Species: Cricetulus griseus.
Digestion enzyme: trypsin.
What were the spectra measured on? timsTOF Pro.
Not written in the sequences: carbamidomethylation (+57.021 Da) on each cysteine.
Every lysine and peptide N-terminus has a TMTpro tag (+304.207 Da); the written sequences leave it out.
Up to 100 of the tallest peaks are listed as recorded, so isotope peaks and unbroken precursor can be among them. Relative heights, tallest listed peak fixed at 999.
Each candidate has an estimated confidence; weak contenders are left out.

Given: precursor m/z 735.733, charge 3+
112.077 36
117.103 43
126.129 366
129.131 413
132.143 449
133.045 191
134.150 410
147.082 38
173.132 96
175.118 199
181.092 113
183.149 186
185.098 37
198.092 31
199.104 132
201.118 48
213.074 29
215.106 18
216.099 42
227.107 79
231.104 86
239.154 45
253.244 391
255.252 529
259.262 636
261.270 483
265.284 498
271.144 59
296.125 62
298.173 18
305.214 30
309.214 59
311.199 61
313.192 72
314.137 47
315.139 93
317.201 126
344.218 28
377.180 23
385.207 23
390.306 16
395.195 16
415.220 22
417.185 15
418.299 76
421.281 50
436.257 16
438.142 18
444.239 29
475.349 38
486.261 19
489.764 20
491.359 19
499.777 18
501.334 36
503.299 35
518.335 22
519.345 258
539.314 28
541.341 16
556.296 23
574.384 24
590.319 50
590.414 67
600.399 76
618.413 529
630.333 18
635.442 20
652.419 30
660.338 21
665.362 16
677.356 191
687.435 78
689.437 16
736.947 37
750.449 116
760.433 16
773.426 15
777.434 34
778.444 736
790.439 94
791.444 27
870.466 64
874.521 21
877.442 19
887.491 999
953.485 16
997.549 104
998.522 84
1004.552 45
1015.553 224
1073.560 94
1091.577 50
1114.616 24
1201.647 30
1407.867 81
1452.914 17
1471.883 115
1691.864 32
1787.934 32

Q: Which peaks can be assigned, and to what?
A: y1 = 175.118, y4 = 503.299, y5 = 590.319, y6 = 677.356, y7 = 790.439, y8 = 887.491, y9 = 1015.553, y10 = 1114.616, y11 = 1201.647, b1 = 418.299, b2 = 519.345, b3 = 618.413, b4 = 778.444, b6 = 1004.552, b7 = 1091.577, y4-NH3 = 486.261, y6-NH3 = 660.338, y7-NH3 = 773.426, y8-NH3 = 870.466, y9-H2O = 997.549, y9-NH3 = 998.522, b2-H2O = 501.334, b3-H2O = 600.399, b4-H2O = 760.433, b7-H2O = 1073.560, a1 = 390.306, a3 = 590.414, a4 = 750.449, internal SQ = 216.099, internal PLS = 298.173, internal PLSS = 385.207, cleaved tag = 305.214, tag reporter = 126.129, tag reporter = 129.131, tag reporter = 132.143, tag reporter = 134.150, y7 M+1 = 791.444

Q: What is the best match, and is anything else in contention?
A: LTVCPESVQPLSSQSLR
Confidence: near certain, 99%

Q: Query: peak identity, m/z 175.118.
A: At m/z 175.118: y1, corresponding to the last residue (R), charge 1+.

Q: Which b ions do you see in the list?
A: b1, b2, b3, b4, b6 and b7.

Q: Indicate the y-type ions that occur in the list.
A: y1, y4, y5, y6, y7, y8, y9, y10 and y11.

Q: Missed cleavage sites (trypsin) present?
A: No.